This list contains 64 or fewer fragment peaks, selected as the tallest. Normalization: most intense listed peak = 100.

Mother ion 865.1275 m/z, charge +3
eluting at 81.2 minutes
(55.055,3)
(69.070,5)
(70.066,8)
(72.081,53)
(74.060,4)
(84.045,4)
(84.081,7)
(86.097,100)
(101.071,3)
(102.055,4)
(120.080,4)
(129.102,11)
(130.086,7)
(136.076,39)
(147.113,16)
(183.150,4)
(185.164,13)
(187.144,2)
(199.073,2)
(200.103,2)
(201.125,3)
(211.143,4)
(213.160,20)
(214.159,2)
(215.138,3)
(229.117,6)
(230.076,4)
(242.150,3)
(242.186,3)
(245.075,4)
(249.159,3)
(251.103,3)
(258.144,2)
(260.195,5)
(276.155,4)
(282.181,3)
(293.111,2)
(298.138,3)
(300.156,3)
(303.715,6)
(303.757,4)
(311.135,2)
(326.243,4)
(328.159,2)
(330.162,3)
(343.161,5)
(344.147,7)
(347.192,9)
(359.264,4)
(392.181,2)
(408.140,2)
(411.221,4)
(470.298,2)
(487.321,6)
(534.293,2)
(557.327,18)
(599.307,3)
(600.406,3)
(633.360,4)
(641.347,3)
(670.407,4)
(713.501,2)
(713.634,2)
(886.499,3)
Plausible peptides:
1. KIYEVINDIVEDYISELPIAEK, probable
Modifications: none
Chemical formula: C119H189N25O39
Calculated monoisotopic mass: 2592.3575 Da
Precursor error: +1.2 ppm
Share of listed intensity explained: 81%
Taxon: Fructobacillus tropaeoli
Precursor neutral mass: 2592.361 Da
Fragment matches:
70.066 imm. P
72.081 imm. V
74.060 y1²⁺
84.045 imm. E-H2O
84.081 imm. K-NH3
86.097 imm. L/I
102.055 imm. E
129.102 y1-H2O
130.086 y1-NH3
136.076 imm. Y
147.113 y1
183.150 int(LP-CO)
185.164 int(VI-CO)
201.125 int(IS)
211.143 int(LP)
213.160 int(VI)
229.117 int(EV)
230.076 int(ND)
242.186 b2
245.075 int(ED)
258.144 y2-H2O
276.155 y2
282.181 int(PIA)
293.111 int(YE)
330.162 y3-NH3
343.161 int(IND)
344.147 int(VED)
347.192 y3
392.181 int(YEV)
408.140 int(EDY)
411.221 int(PIAE)
534.293 b4
557.327 y5
633.360 b5
670.407 y6
886.499 y8

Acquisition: The sample analysed here came from Fructobacillus tropaeoli. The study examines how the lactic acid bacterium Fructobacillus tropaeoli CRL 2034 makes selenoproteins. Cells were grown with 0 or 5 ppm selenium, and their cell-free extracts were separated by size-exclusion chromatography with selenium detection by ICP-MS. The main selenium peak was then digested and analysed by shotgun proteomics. Sample conditions: strain: CRL 2034; material: cell-free extract; medium: MRSf; time: 24 h growth; extract: size-exclusion chromatography selenium peak fraction, trypsin digest. The proteins were cleaved with trypsin. The instrument was Q Exactive HF, and the fragmentation method was HCD.